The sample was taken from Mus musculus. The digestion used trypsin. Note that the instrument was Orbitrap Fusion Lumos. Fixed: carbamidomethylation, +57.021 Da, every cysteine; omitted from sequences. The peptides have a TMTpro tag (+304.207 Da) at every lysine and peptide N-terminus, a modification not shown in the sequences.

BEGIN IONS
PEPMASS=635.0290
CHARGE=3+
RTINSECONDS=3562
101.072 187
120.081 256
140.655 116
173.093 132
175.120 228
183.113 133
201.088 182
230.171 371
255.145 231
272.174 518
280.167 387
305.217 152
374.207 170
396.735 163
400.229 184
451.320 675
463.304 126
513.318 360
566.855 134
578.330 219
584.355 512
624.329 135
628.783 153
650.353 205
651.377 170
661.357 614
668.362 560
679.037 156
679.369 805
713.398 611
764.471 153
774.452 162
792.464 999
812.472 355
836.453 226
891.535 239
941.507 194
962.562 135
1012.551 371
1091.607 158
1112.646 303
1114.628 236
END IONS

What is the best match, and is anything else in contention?
WSTLVAEVEALQPR
Match confidence: 0.99

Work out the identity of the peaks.
175.120 → y1
272.174 → y2
400.229 → y3
513.318 → y4
584.355 → y5
713.398 → y6
812.472 → y7
941.507 → y8
1012.551 → y9
578.330 → b2
679.369 → b3
792.464 → b4
891.535 → b5
962.562 → b6
1091.607 → b7
255.145 → y2-NH3
661.357 → b3-H2O
774.452 → b4-H2O
463.304 → a1
651.377 → a3
764.471 → a4
173.093 → int AE-CO
201.088 → int AE
101.072 → imm Q
305.217 → cleaved tag

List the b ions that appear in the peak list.
b2, b3, b4, b5, b6 and b7.

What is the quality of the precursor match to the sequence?
The error is +6.1 ppm relative to the theoretical m/z of 635.0251.